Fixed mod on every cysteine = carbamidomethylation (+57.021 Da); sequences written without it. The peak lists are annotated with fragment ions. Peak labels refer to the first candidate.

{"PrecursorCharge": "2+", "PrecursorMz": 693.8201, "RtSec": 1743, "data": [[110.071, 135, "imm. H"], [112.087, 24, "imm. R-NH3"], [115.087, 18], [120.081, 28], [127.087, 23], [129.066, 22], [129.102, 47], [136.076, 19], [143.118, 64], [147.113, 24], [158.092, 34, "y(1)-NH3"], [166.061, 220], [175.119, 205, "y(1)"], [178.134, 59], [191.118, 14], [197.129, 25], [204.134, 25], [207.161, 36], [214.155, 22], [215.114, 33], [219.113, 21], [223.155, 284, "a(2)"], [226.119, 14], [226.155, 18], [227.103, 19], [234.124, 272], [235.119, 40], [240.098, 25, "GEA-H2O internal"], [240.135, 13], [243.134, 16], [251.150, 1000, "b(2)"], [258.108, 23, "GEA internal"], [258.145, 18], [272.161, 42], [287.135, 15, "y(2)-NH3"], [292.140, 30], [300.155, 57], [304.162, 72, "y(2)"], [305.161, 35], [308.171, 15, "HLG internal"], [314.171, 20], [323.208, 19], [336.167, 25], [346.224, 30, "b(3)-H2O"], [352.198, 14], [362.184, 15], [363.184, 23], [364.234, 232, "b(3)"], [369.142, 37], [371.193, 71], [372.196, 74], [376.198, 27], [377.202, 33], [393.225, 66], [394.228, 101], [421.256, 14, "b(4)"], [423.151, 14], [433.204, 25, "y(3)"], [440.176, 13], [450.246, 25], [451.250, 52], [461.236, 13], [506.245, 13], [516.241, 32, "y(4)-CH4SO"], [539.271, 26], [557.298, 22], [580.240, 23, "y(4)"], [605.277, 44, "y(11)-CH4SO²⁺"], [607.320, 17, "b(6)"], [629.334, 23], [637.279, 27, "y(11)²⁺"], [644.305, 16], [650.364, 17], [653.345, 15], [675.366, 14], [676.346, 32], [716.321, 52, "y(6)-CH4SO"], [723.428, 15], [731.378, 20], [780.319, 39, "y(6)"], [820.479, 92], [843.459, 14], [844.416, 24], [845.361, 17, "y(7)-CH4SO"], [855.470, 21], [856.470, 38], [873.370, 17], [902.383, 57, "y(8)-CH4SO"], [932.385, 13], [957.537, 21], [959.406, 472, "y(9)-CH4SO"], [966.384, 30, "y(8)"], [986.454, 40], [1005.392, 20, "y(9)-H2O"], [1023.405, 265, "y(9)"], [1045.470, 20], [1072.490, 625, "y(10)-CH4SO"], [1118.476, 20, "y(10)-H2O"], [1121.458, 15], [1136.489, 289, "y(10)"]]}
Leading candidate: LHLGGEAEM(ox)EER
Probability: 99%
Error: +0.8 ppm; Bond coverage: 9 of 11; Source protein: LanC-like protein 2 (LANCL2, Q9NS86); Protein positions: 11-22; Precursor neutral mass: 1385.626 Da; Stretches of unproven order: G5-E6, A7-E8

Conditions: The specimen is from Homo sapiens. Sample details: clinical group: histologically normal; time: adult; material: frontal cortex; extract: SDS-PAGE gel protein fractionation; method: gel fractionation, LTQ Orbitrap Elite; fraction: 16. Digestion of the proteins employed trypsin. Fragmentation used: HCD.